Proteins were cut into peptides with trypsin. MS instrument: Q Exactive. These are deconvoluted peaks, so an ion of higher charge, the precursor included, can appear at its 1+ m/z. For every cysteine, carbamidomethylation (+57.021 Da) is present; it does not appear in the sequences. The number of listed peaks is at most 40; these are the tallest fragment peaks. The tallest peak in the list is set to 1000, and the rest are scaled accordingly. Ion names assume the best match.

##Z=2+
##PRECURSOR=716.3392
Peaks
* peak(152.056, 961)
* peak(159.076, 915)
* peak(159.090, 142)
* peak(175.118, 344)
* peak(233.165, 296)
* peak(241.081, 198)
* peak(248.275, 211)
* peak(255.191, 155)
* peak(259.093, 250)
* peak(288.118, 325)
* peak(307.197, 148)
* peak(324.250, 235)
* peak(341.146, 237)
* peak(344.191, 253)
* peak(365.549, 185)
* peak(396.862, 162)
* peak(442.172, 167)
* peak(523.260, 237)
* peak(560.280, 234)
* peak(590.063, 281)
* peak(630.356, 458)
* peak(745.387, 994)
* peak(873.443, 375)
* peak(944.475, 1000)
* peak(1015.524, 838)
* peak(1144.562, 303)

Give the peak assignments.
175.118: y1+ +R | 630.356: y5+ | 745.387: y6+ +D | 873.443: y7+ +Q | 944.475: y8+ +A | 1015.524: y9+ +A | 1144.562: y10+ +E | 159.076: b2+ +SA | 288.118: b3+ +E | 241.081: int(EE-H2O) | 259.093: int(EE)

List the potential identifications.
  SAEEAAQDVENLR	confident

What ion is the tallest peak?
m/z 944.475 corresponds to y8+, i.e. the last 8 residues (AQDVENLR), charge 1+.

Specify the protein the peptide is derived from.
Nuclear anchorage protein 1 (anc-1, Q9N4M4), residues 3667 to 3679.

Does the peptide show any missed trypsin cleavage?
It has none.

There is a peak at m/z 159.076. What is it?
m/z 159.076 is b2+: the first 2 residues (SA), charge 1+.